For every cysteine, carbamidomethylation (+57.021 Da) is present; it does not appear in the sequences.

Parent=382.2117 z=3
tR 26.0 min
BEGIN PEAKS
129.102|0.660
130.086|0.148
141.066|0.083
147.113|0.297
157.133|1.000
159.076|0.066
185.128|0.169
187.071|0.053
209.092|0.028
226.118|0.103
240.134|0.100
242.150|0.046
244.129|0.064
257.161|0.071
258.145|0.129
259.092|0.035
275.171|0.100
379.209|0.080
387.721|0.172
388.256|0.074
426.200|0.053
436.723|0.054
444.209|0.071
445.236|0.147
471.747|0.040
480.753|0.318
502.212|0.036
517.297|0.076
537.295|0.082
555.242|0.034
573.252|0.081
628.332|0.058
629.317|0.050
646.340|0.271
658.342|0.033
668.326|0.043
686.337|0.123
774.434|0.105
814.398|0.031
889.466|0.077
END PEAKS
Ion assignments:
ion	m/z
y1 +K	147.113
y2 +Q	275.171
y3 +I	388.256
y4 +E	517.297
y5 +E	646.340
y6 +K	774.434
y6^2	387.721
y7 +D	889.466
y7^2	445.236
y8^2 +A	480.753
y9^2 +L	537.295
b2 +AL	185.128
b6	628.332
y1-18	129.102
y1-17	130.086
y2-18	257.161
y2-17	258.145
y5-17	629.317
y6-17^2	379.209
y7-17^2	436.723
y8-18^2	471.747
a2	157.133
int(AD-28)	159.076
int(AD)	187.071
int(IQ)	242.150
int(DK)	244.129
int(EE)	259.092
int(ADKE)	444.209
int(DKEE)	502.212
Peptide: ALADKEEIQK
Match confidence: very strong
PTMs: none
Calculated monoisotopic mass: 1143.6136 Da
Error: -0.2 ppm
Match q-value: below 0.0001
Measured neutral mass: 1143.613 Da
Stretches of unproven order: none

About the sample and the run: This sample is of Trichoplusia ni origin. Sample details: strain: High Five cells; material: purified recombinant human UBR4/KCMF1/CALM1 complex with copurified insect proteins; extract: HisTrap affinity and size-exclusion purification. The enzyme used for digestion was trypsin. Spectra were acquired by HCD fragmentation; the instrument was Orbitrap Exploris 480.